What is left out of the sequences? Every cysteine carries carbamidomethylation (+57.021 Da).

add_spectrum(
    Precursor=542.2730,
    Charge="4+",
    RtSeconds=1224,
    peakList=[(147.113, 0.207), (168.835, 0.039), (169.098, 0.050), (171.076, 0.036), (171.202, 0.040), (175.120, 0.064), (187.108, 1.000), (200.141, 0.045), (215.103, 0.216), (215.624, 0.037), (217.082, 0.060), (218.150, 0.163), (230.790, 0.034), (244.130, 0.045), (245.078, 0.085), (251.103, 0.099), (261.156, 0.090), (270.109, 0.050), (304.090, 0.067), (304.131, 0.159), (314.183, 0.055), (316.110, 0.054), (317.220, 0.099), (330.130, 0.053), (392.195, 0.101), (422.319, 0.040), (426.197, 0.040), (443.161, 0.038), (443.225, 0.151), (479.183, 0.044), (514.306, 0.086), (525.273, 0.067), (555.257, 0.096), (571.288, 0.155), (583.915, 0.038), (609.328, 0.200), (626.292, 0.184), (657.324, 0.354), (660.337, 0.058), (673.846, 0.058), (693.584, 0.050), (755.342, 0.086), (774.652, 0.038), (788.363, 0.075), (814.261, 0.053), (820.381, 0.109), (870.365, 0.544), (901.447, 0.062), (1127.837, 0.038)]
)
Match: KGQEVDYEGSRTQEEIVAK (probable)
Formula: C91H148N26O35; Share of listed intensity explained: 28%; Cleavages seen: 8 of 18; Residues whose order the peaks leave open: K1-Q3, V5-D6, G9-I16
Identified fragments: 147.113 y1; 169.098 b2-17; 200.141 y2-18; 218.150 y2; 314.183 b3; 317.220 y3; 426.197 b4-17; 443.225 b4; 525.273 b5-17; 609.328 y11^2; 657.324 b6; 673.846 y12^2; 820.381 b7
Further peaks fit a co-eluting peptide: DVDEAYMNK (2+, m/z 542.73): 215.103 b2; 261.156 y2; 330.130 b3; 392.195 y3; 555.257 y4; 755.342 y6; 870.365 y7

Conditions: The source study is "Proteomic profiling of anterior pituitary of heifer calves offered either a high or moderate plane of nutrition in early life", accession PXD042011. The specimen is from Bos taurus. The sample: material: anterior pituitary; time: 21 weeks of age. Digestion of the proteins employed trypsin. Acquisition: HCD on Q Exactive HF.